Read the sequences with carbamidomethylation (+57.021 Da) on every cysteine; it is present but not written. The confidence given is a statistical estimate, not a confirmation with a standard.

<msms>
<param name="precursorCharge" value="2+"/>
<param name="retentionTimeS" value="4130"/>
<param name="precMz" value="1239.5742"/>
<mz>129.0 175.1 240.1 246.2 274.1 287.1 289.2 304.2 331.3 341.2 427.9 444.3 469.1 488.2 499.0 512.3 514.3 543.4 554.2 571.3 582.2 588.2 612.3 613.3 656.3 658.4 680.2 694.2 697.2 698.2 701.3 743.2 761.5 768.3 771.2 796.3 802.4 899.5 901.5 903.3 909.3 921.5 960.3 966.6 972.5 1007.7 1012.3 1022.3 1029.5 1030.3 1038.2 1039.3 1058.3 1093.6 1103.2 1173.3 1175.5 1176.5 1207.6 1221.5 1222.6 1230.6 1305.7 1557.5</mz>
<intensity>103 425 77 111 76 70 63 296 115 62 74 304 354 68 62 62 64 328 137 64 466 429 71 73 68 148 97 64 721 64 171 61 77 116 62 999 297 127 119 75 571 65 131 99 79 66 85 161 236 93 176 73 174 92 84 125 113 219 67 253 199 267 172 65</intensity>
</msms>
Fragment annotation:
* 175.1 = y1 +R
* 304.2 = y2 +E
* 588.2 = y5 +GNI
* 701.3 = y6 +I
* 802.4 = y7 +T
* 901.5 = y8 +V
* 972.5 = y9 +A
* 1029.5 = y10 +G
* 1176.5 = y11 +F
* 1305.7 = y12 +E
* 966.6 = y17²⁺
* 1103.2 = y20²⁺ +EGS
* 274.1 = b2 +LC
* 921.5 = b8
* 1058.3 = b9 +H
* 1173.3 = b10 +D
* 287.1 = y2-NH3
* 514.3 = y4-NH3
* 571.3 = y5-NH3
* 903.3 = b8-H2O
* 1230.6 = prec-H2O²⁺
* 1030.3 = y10 M+1
Proposed peptide: LCEGSCTLHDEFGAVTIGNIER, probability 0.99
Formula: C103H164N30O37S2
Monoisotopic mass: 2477.1315 Da
Share of listed intensity explained: 34%
Cleavages seen: 14 of 21
Measured neutral mass: 2477.134 Da
Order taken from the database: L1-C2, E3-S5, C6-L8, G18-I20

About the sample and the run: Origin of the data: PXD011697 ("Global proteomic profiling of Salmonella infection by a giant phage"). Material from Salmonella phage SPN3US was analysed. Conditions of this sample: material: cells; medium: M9CA medium with glucose. The protease used was trypsin. Spectra from Orbitrap Fusion Lumos. The fragment scans are low resolution (about ±0.5 m/z).